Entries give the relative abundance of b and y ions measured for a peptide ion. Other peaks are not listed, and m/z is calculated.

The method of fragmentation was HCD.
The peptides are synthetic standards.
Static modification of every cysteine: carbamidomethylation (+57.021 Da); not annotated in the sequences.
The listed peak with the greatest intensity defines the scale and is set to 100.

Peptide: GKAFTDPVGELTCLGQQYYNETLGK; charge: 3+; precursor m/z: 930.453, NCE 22
987.467:100 = y17++;987.478:100 = y8;824.415:74 = y7;204.134:72 = y2;1300.617:67 = y11;1115.537:59 = y9;
901.941:58 = b17++;837.893:56 = y14++;837.911:56 = b16++;745.371:52 = b14++;620.304:49 = b6;661.352:44 = y6;
418.266:34 = y4;816.425:30 = b8;317.218:30 = y3;1002.489:26 = b10;688.829:26 = b13++;773.882:26 = b15++;
983.472:24 = b18++;787.369:24 = y13++;622.301:23 = y10++;558.272:23 = y9++;707.354:22 = y12++;608.814:20 = b12++;
547.309:19 = y5;186.124:18 = b2;1243.595:18 = y10;650.812:17 = y11++;894.435:17 = y15++;1085.528:17 = y19++;
1413.701:16 = y12;1216.621:16 = b12;505.277:14 = b5;1489.736:13 = b14;1376.651:11 = b13;1302.618:11 = y23++;
1293.613:11 = b23++;147.113:10 = y1;1186.547:9 = b21++;1674.816:9 = b16;1546.757:7 = b15;1237.071:7 = b22++;
1065.004:6 = b19++;501.748:6 = b10++;873.446:6 = b9;1573.732:6 = y13;404.229:5 = b4;1122.026:5 = b20++;
717.357:4 = b7;494.243:3 = y8++;257.161:3 = b3

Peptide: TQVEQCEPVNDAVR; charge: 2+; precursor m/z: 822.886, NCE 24
770.416:100 = y7;230.114:87 = b2;1316.590:67 = y11;1059.489:63 = y9;1187.547:53 = y10;1415.658:45 = y12;
329.182:40 = b3;899.458:38 = y8;708.333:25 = y12++;458.225:23 = b4;875.356:22 = b7;574.294:16 = y5;
586.283:14 = b5;175.119:12 = y1;345.224:12 = y3;746.314:11 = b6;594.277:8 = y10++;460.251:6 = y4;
772.362:6 = y13++;1071.478:4 = b9;673.363:4 = y6;274.187:3 = y2;1470.653:3 = b13;658.799:3 = y11++;
1300.547:3 = b11;1185.521:2 = b10;1371.584:1 = b12;972.409:1 = b8

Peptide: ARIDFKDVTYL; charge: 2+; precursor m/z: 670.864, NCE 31
846.447:100 = b7;295.165:51 = y2;456.257:46 = b4;423.727:44 = b7++;945.515:43 = b8;731.420:38 = b6;
605.317:32 = b10++;473.261:27 = b8++;1046.563:26 = b9;603.325:24 = b5;523.785:22 = b9++;396.213:7 = y3;
228.146:7 = b2;132.102:5 = y1;885.472:5 = y7;341.230:4 = b3;366.214:3 = b6++;1209.626:3 = b10

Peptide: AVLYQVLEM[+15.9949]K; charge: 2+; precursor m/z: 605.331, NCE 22
520.278:100 = y8++;926.465:82 = y7;1039.549:70 = y8;284.197:59 = b3;171.113:59 = b2;763.402:57 = y6;
423.191:45 = y3;536.275:36 = y4;635.343:35 = y5;674.387:20 = b6;787.471:20 = b7;447.260:17 = b4;
294.148:16 = y2;463.736:15 = y7++;575.319:14 = b5;147.113:7 = y1;569.812:7 = y9++;916.514:5 = b8;
1063.549:4 = b9;382.205:4 = y6++

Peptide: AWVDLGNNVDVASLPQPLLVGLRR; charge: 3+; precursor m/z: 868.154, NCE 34
258.124:100 = b2;1009.579:84 = y19++;759.978:70 = y14++;1123.634:52 = y21++;1066.121:45 = y20++;1173.169:36 = y22++;
175.119:31 = y1;817.491:29 = y15++;574.867:20 = y10++;710.443:20 = y13++;867.025:17 = y16++;981.068:15 = y18++;
924.047:14 = y17++;472.219:12 = b4;1148.726:9 = y10;674.925:8 = y12++;462.311:8 = y8++;357.192:5 = b3;
300.701:4 = y5++

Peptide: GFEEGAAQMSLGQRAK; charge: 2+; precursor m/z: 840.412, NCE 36
890.488:100 = y8;1089.583:98 = y10;759.447:94 = y7;1018.546:81 = y9;1217.642:79 = y12;205.097:75 = b2;
559.331:59 = y5;672.415:36 = y6;1160.620:25 = y11;334.140:23 = b3;1346.685:19 = y13;609.325:8 = y12++;
463.182:7 = b4;662.278:7 = b7;374.251:6 = y3;591.241:6 = b6;147.113:5 = y1

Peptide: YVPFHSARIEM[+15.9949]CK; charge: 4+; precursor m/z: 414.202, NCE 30
574.271:100 = y9++;464.557:53 = y11+++;647.805:45 = y10++;505.742:43 = y8++;147.113:33 = y1;383.183:21 = y9+++;
263.139:10 = b2;1010.476:10 = y8;432.206:10 = y10+++;696.332:8 = y11++;307.143:8 = y2;454.179:5 = y3;
360.192:4 = b3;462.225:4 = y7++;674.329:3 = b11++

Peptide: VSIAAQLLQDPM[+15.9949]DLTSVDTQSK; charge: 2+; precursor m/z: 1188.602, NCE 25
1337.625:100 = y12;578.278:90 = y5;1452.652:69 = y13;683.409:59 = b7;1039.578:44 = b10;764.378:42 = y7;
1580.711:38 = y14;865.426:34 = y8;570.325:33 = b6;1693.795:32 = y15;796.493:30 = b8;924.551:27 = b9;
463.251:26 = y4;234.145:17 = y2;677.346:16 = y6;1806.879:13 = y16;371.229:13 = b4;978.510:13 = y9;
442.266:11 = b5;362.203:11 = y3;967.972:11 = y17++;1093.537:10 = y10;1003.491:7 = y18++;300.192:7 = b3;
1511.777:6 = b14;1612.825:5 = b15;847.401:4 = y15++;1934.938:3 = y17;1798.926:3 = b17;903.943:3 = y16++;
1095.552:3 = y20++;1398.693:2 = b13;1240.573:2 = y11;790.859:2 = y14++;1039.010:2 = y19++;187.108:2 = b2;
147.113:1 = y1;1283.666:1 = b12;1139.068:1 = y21++

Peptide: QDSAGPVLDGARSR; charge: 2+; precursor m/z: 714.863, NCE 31
593.320:100 = y12++;546.311:42 = y5;883.416:10 = b9;514.286:6 = y10++;485.775:6 = y9++;244.093:5 = b2;
175.119:5 = y1;262.151:4 = y2;549.804:4 = y11++;331.125:4 = b3;661.338:3 = y6;970.543:3 = y9;
1027.564:2 = y10;774.422:1 = y7;1167.575:1 = b12;459.183:1 = b5

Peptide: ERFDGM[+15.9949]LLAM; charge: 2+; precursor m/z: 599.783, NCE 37
752.303:100 = b6;865.387:74 = b7;150.058:54 = y1;605.268:34 = b5;221.095:30 = y2;548.246:18 = b4;
376.655:15 = b6++;978.471:14 = b8;1049.508:4 = b9;286.151:3 = b2;433.197:3 = b7++;303.138:2 = b5++

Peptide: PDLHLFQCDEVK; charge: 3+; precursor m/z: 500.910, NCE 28
463.230:100 = b4;702.335:98 = y11++;778.340:87 = y6;650.281:75 = y5;576.314:72 = b5;925.408:59 = y7;
246.181:58 = y2;147.113:46 = y1;563.753:44 = b9++;628.274:44 = b10++;288.661:34 = b5++;588.279:34 = y9++;
723.382:31 = b6;426.224:30 = b7++;644.821:28 = y10++;362.195:28 = b6++;1038.492:17 = y8;851.441:16 = b7;
232.119:14 = b4++;490.251:14 = y4;375.224:13 = y3;213.087:12 = b2;1255.541:10 = b10;1126.499:5 = b9;
519.750:5 = y8++;389.674:5 = y6++;506.239:3 = b8++;325.644:3 = y5++;1011.472:3 = b8

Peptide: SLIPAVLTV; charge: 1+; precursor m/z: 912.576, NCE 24
599.376:100 = y6;581.366:60 = b6;694.450:35 = b7;795.497:19 = b8;482.297:15 = b5;712.460:5 = y7;
314.207:5 = b3;431.286:2 = y4;411.260:1 = b4;201.123:1 = b2;332.218:1 = y3;219.134:1 = y2

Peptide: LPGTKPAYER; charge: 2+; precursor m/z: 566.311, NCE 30
509.769:100 = y9++;635.315:41 = y5;921.479:20 = y8;175.119:8 = y1;461.243:7 = y8++;1018.532:7 = y9;
497.308:7 = b5;763.410:6 = y6;864.457:5 = y7;211.144:5 = b2;538.262:2 = y4;382.208:2 = y6++;
369.213:1 = b4

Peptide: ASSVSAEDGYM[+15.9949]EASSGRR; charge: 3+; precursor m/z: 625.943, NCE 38
565.256:100 = y10++;766.326:82 = y14++;159.076:79 = b2;175.119:75 = y1;317.175:33 = y6++;687.291:27 = y12++;
633.343:27 = y6;622.770:22 = y11++;722.810:21 = y13++;562.306:14 = y5;762.385:12 = y7;381.696:11 = y7++;
909.421:11 = y8;815.860:10 = y15++;859.376:10 = y16++;475.274:10 = y4;246.108:8 = b3;388.242:6 = y3;
455.214:5 = y8++